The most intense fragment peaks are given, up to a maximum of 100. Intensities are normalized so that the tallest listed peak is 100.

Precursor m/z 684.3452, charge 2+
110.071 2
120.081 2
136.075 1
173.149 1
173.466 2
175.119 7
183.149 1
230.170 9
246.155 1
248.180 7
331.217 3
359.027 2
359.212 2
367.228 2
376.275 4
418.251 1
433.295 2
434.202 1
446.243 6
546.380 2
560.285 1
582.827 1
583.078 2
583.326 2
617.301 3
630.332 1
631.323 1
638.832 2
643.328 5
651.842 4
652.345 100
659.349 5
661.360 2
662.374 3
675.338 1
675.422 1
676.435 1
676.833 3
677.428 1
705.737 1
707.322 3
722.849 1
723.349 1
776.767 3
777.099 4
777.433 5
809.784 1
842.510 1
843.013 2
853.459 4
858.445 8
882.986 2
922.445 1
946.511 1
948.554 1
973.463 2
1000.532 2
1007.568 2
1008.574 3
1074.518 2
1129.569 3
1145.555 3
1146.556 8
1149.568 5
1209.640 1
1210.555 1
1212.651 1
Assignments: y1 at 175.12, y5 at 661.36, y8 at 922.45, b1 at 331.22, b2 at 446.24, b4 at 560.29, b5 at 707.32, y3-NH3 at 434.20, y8-CH4SO at 858.45, b7-CH4SO at 853.46, b8-CH4SO at 1000.53, b9-CH4SO at 1129.57, a2 at 418.25, prec-CH4SO²⁺ at 652.35, prec-H2O²⁺ at 675.34, Imm-F at 120.08, cleaved tag at 230.17
Top hit: (tmt)-TDGGM(ox)PLFER
Probability: 90%
Modified residues: a TMT 6/10/11-plex tag on the N-terminus and oxidation on M5
Formula: C56[13C]4H95N14[15N]O19S
Monoisotopic mass: 1366.6754 Da
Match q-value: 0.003
Protein: Uncharacterized protein (CTHT_0074150, G0SI16)
Protein positions: 107-116
Taxon: Chaetomium thermophilum
Neutral mass: 1366.676 Da

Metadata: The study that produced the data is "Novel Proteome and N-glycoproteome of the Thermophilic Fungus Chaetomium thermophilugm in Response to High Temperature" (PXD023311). The sample was sourced from Thermochaetoides thermophila. Conditions of this sample: strain: CGMCC 3.17990; material: mycelium; medium: CCM medium; time: 3 days growth; temperature: 30, 50 and 55 °C mixed in one TMT set; fraction: 10. Digestion was done with trypsin. How were the spectra acquired? On Q Exactive Plus, using HCD.